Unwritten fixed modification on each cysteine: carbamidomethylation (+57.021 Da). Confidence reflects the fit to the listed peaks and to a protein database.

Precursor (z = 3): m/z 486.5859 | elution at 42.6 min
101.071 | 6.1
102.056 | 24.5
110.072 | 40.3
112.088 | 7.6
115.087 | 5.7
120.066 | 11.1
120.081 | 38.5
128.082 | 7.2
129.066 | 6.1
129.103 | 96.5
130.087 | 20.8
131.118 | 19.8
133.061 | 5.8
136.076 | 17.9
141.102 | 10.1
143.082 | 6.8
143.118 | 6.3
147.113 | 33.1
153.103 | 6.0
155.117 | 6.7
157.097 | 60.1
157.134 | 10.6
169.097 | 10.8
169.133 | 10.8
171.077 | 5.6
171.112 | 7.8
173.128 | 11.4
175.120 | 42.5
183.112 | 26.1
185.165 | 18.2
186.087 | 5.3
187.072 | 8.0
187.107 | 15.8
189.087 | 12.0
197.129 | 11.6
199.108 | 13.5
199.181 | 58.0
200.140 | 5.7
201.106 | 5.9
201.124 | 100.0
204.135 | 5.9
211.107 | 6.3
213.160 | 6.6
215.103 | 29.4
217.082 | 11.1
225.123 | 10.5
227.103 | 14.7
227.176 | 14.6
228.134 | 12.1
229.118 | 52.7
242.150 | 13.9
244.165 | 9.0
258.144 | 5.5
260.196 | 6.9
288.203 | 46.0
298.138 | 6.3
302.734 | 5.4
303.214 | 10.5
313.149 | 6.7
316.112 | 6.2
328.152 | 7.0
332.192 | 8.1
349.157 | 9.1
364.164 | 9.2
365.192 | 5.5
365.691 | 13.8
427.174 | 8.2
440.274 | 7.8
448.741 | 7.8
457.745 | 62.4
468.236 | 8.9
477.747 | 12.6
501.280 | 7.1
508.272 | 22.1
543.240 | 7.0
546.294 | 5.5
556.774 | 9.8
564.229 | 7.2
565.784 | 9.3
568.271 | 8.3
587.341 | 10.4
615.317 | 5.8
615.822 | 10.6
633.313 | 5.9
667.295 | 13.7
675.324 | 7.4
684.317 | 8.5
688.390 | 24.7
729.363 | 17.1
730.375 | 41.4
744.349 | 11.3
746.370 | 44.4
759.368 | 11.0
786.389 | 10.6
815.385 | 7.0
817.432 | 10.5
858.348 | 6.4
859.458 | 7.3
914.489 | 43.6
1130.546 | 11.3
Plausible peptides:
- VEVDTPETFHRK [very strong, 99%]
Precursor error: +3.3 ppm
Protein match: DUF1080 domain-containing protein (pqn-52, G4SL51)
Residues: 207-218
Species: Caenorhabditis elegans
Measured neutral mass: 1456.736 Da
Stretches of unproven order: V1-E2
Peak annotations: 102.056 is Imm-E, 110.072 is Imm-H, 112.088 is Imm-R-NH3, 120.081 is Imm-F, 129.103 is y1-H2O, 130.087 is y1-NH3, 147.113 is y1, 201.124 is a2, 211.107 is b2-H2O, 229.118 is b2, 303.214 is y2, 328.152 is int(TPE), 440.274 is y3, 448.741 is y7-H2O++, 457.745 is y7++, 508.272 is y8++, 556.774 is y9-H2O++, 565.784 is y9++, 587.341 is y4, 615.317 is y10++, 688.390 is y5, 817.432 is y6, 914.489 is y7

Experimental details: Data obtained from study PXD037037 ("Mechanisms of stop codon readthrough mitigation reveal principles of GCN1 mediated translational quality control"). Species in the dataset: Caenorhabditis elegans and Homo sapiens. Proteolysis was carried out with trypsin. For these measurements the instrument was Q Exactive HF and fragmentation was done by HCD.